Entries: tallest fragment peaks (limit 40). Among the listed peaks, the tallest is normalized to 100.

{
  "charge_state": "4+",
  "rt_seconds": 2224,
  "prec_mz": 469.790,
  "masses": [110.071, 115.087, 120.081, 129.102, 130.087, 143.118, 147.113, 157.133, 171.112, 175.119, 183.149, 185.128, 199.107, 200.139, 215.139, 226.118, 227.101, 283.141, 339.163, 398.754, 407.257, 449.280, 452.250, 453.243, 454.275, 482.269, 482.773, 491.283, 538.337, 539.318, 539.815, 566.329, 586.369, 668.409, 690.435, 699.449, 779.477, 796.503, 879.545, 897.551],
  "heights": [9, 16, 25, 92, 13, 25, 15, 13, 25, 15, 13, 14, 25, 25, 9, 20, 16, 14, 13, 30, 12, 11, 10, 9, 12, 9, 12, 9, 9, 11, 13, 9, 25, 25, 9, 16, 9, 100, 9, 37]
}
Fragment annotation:
147.113,y1
586.369,y5
699.449,y6
796.503,y7
398.754,y7++
897.551,y8
449.280,y8++
690.435,y13++
199.107,b2
129.102,y1-H2O
130.087,y1-NH3
779.477,y7-NH3
879.545,y8-H2O
171.112,a2
157.133,int. LA-CO
185.128,int. LA
200.139,int. AK
226.118,int. PQ
283.141,int. PQG
453.243,int. PQGIG
454.275,int. PLSR
566.329,int. PQGIGL
Call: TPQGIGLLAKTPLSRPVK (confidence 0.90)
Mods: none | Chemical formula: C85H150N24O23 | Calculated monoisotopic mass: 1875.1306 Da | Explained intensity: 68% | Bonds covered: 7 of 17 | Measured neutral mass: 1875.131 Da | Stretches of unproven order: T1-P2, Q3-I5, G6-K10, S14-V17

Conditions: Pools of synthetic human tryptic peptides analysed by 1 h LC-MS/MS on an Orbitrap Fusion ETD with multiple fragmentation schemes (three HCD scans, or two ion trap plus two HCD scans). Conditions of this sample: run type: standard. Tandem mass spectra were obtained by HCD. The sample consists of synthetic peptides.